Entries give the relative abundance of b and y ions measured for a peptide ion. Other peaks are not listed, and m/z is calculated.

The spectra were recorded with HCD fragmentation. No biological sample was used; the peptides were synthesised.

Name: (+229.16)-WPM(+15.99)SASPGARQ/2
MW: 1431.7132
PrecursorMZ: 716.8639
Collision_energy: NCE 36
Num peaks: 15
147.076 6 y1
303.178 2 y2
416.250 100 b1
509.243 5 y10 2+
528.289 15 y5
615.321 6 y6
643.829 4 b10 2+
660.338 1 b3
686.358 12 y7
747.370 1 b4
773.390 12 y8
818.407 3 b5
905.439 6 b6
920.425 2 y9
1017.478 15 y10

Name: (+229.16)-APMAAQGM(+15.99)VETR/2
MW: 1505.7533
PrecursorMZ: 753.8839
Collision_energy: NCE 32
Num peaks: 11
175.119 13 y1
276.167 35 y2
301.207 100 b1
529.301 4 b3
600.338 9 b4
603.784 9 y11 2+
671.375 9 b5
799.433 9 b6
856.455 4 b7
1206.561 35 y11
1231.601 4 b10

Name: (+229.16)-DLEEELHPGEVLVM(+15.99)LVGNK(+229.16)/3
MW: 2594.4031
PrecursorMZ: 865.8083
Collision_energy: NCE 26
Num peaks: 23
376.276 23 y1
490.319 15 y2
547.340 100 y3
548.280 38 b7 2+
646.409 54 y4
689.838 38 b10 2+
739.372 77 b11 2+
750.937 85 y12 2+
759.493 31 y5
795.914 92 b12 2+
845.448 100 b13 2+
876.008 15 y14 2+
906.528 46 y6
918.966 69 b14 2+
958.493 38 b6
975.508 77 b15 2+
1005.596 31 y7
1025.042 85 b16 2+
1053.553 23 b17 2+
1095.552 62 b7
1110.575 15 b18 2+
1118.681 23 y8
1500.866 15 y12

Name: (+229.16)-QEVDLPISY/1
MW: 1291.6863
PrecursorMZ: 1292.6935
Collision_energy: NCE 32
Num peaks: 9
358.229 6 b1
479.250 3 y4
487.271 17 b2
586.340 10 b3
701.367 100 b4
814.451 38 b5
911.504 7 b6
1024.588 6 b7
1111.620 2 b8

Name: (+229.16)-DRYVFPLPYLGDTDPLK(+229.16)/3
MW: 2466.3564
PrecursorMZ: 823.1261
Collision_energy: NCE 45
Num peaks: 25
251.153 24 b2 2+
293.710 2 y3 2+
332.684 12 b3 2+
345.197 8 b1
376.276 71 y1
382.219 12 b4 2+
455.753 30 b5 2+
489.360 23 y2
501.298 12 b2
504.279 50 b6 2+
560.821 19 b7 2+
586.413 100 y3
609.348 8 b8 2+
664.362 7 b3
690.879 2 b9 2+
701.440 4 y4
747.421 9 b10 2+
763.430 11 b4
802.487 4 y5
910.498 23 b5
917.514 2 y6
974.536 5 y7
1007.551 6 b6
1087.620 3 y8
1120.635 14 b7

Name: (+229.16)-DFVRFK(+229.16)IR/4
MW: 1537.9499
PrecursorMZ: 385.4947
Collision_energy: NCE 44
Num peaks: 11
175.119 45 y1
288.203 8 y2
323.234 5 y3 2+
345.197 100 b1
349.904 1 y6 3+
374.221 10 b4 2+
396.768 13 y4 2+
398.927 6 y7 3+
447.755 1 b5 2+
492.266 28 b2
591.334 5 b3

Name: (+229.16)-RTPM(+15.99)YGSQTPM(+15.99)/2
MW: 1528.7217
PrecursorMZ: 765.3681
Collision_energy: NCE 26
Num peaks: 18
166.053 6 y1
263.106 100 y2
364.154 15 y3
386.271 6 b1
487.319 6 b2
583.795 9 b8 2+
634.319 69 b9 2+
636.266 2 y6
682.845 5 b10 2+
731.407 4 b4
799.329 3 y7
894.471 5 b5
951.492 3 b6
1038.524 4 b7
1043.417 5 y9
1144.465 2 y10
1166.583 16 b8
1267.630 66 b9

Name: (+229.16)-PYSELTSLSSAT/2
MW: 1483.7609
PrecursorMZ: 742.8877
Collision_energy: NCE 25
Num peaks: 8
191.103 26 y2
365.167 18 y4
706.361 28 b4
819.445 51 b5
920.493 90 b6
1007.525 100 b7
1120.609 49 b8
1207.641 56 b9

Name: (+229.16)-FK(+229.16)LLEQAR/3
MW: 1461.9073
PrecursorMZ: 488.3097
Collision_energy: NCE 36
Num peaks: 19
175.119 83 y1
246.156 5 y2
367.752 26 b2 2+
374.215 30 y3
377.239 11 b1
424.294 47 b3 2+
480.836 56 b4 2+
503.257 15 y4
543.845 23 y7 2+
545.357 100 b5 2+
609.387 67 b6 2+
616.341 17 y5
644.905 37 b7 2+
729.425 19 y6
734.497 1 b2
847.581 1 b3
960.665 2 b4
1086.683 1 y7
1089.707 4 b5